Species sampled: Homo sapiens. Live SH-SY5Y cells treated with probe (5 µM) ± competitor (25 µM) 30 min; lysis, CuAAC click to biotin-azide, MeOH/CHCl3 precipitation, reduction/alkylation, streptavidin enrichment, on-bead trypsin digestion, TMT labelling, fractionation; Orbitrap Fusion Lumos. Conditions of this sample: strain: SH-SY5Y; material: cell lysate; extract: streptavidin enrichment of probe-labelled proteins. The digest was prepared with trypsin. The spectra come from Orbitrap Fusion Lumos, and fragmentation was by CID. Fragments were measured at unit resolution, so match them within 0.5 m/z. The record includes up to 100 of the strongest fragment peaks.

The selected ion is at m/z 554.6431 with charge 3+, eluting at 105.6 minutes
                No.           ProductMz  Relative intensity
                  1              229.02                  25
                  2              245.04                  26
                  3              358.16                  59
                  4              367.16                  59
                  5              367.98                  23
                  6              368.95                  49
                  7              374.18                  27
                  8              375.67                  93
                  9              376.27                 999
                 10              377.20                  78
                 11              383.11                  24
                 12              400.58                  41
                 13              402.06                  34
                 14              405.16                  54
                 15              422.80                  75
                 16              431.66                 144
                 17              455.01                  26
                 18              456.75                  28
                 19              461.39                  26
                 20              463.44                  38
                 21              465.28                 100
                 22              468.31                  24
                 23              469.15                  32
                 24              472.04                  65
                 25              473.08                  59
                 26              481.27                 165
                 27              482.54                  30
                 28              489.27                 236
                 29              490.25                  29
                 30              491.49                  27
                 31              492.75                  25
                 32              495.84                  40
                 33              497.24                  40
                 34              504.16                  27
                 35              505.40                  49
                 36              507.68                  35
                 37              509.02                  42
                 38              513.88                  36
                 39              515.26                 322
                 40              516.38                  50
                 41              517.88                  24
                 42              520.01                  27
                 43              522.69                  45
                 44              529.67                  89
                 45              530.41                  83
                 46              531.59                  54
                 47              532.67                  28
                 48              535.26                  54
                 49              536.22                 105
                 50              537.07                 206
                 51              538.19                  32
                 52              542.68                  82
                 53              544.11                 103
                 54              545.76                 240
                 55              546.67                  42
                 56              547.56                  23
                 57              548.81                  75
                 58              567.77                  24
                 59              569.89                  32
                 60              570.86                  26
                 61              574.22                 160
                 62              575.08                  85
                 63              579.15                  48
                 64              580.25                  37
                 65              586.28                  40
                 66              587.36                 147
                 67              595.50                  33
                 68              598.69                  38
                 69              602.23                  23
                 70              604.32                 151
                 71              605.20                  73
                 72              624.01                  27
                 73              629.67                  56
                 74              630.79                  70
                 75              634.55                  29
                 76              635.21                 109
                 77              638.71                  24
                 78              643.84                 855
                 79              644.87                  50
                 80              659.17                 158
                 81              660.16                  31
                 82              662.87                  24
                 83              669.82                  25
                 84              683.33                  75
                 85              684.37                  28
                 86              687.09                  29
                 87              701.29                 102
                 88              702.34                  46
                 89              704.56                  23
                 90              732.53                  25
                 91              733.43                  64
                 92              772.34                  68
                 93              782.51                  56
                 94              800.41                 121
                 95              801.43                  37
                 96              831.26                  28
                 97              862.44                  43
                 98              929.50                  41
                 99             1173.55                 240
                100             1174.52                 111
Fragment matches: 376.27 y1, 377.20 y1 M+1, 431.66 y5++, 465.28 b9++, 481.27 y6++, 489.27 y2, 490.25 y2 M+1, 497.24 b5-H2O, 515.26 b5, 516.38 b5 M+1, 529.67 b10++, 574.22 y8++, 587.36 b11++ or y3-NH3, 602.23 b6, 604.32 y3, 605.20 y3 M+1, 630.79 y9++, 643.84 b12++, 701.29 b7, 702.34 b7 M+1, 733.43 y4, 800.41 b8, 801.43 b8 M+1, 862.44 y5, 929.50 b9, 1173.55 b11, 1174.52 b11 M+1
Peptide: TQTAISVVEEDLK[TMT6plex] - almost certain, 99%
Mods: a TMT 6/10/11-plex tag on K13
Theoretical neutral mass: 1660.9086 Da
Precursor error: -0.7 ppm
From protein: Transport and Golgi organization protein 1 homolog (MIA3, Q5JRA6)
Protein positions: 1460-1472
Neutral mass: 1660.907 Da